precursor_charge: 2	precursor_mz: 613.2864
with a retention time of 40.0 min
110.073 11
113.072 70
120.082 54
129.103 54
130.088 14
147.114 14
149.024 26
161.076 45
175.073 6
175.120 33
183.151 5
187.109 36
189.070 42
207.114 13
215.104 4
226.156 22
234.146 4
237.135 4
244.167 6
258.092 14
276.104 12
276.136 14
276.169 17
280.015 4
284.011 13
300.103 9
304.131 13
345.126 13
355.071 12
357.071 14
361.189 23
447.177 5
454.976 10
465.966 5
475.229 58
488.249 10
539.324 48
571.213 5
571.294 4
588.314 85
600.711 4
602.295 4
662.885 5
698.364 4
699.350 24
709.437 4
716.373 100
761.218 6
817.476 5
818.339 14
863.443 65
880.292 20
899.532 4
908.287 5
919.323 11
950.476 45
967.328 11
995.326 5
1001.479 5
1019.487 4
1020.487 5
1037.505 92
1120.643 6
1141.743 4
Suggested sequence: GMSSFQLNGER
Match probability: 99%
PTMs: none | Calculated mass: 1224.5557 Da | Intensity explained: 57% | Backbone bonds with an ion: 8 of 10 | Taxon: Homo sapiens | Residues whose order the peaks leave open: G1-M2, G9-E10
Peak labels:
110.073 11 "n/a"
113.072 70 "n/a"
120.082 54 "immonium F"
129.103 54 "n/a"
130.088 14 "n/a"
147.114 14 "n/a"
149.024 26 "n/a"
161.076 45 "a2"
175.073 6 "int(SS)"
175.120 33 "y1"
183.151 5 "n/a"
187.109 36 "n/a"
189.070 42 "b2"
207.114 13 "n/a"
215.104 4 "n/a"
226.156 22 "n/a"
234.146 4 "n/a"
237.135 4 "n/a"
244.167 6 "n/a"
258.092 14 "b3-H2O"
276.104 12 "b3"
276.136 14 "int(FQ)"
276.169 17 "n/a"
280.015 4 "n/a"
284.011 13 "n/a"
300.103 9 "n/a"
304.131 13 "n/a"
345.126 13 "b4-H2O"
355.071 12 "n/a"
357.071 14 "n/a"
361.189 23 "y3"
447.177 5 "n/a"
454.976 10 "n/a"
465.966 5 "n/a"
475.229 58 "y4"
488.249 10 "n/a"
539.324 48 "n/a"
571.213 5 "n/a"
571.294 4 "y5-NH3"
588.314 85 "y5"
600.711 4 "n/a"
602.295 4 "n/a"
662.885 5 "n/a"
698.364 4 "y6-H2O"
699.350 24 "y6-NH3"
709.437 4 "n/a"
716.373 100 "y6"
761.218 6 "n/a"
817.476 5 "n/a"
818.339 14 "n/a"
863.443 65 "y7"
880.292 20 "n/a"
899.532 4 "n/a"
908.287 5 "n/a"
919.323 11 "n/a"
950.476 45 "y8"
967.328 11 "n/a"
995.326 5 "n/a"
1001.479 5 "n/a"
1019.487 4 "n/a"
1020.487 5 "y9-NH3"
1037.505 92 "y9"
1120.643 6 "n/a"
1141.743 4 "n/a"

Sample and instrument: Species sampled: Homo sapiens. Spectra were acquired by HCD fragmentation.